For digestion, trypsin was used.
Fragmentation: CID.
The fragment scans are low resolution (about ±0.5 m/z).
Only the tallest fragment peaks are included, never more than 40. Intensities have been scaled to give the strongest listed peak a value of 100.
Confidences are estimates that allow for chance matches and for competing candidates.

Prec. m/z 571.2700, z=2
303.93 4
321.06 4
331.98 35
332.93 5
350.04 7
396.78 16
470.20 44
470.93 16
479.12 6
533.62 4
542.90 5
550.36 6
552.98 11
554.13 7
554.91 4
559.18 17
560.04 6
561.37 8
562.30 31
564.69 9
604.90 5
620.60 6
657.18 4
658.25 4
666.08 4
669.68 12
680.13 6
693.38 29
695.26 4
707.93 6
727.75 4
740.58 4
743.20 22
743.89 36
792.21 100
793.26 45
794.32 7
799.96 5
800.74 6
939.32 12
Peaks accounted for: 321.06 y3 +ACK; 695.26 y6 +NFL; 792.21 y7 +P; 396.78 y7 2+; 939.32 y8 +F; 470.20 y8 2+; 350.04 b3 +DSF; 303.93 y3-NH3; 331.98 b3-H2O; 680.13 a6; 562.30 precursor-H2O 2+; 793.26 y7 isotope
Plausible peptides:
1) DSFPNFLACK: 0.99
Precursor mass error: -1.7 ppm | Bond coverage: 4 of 9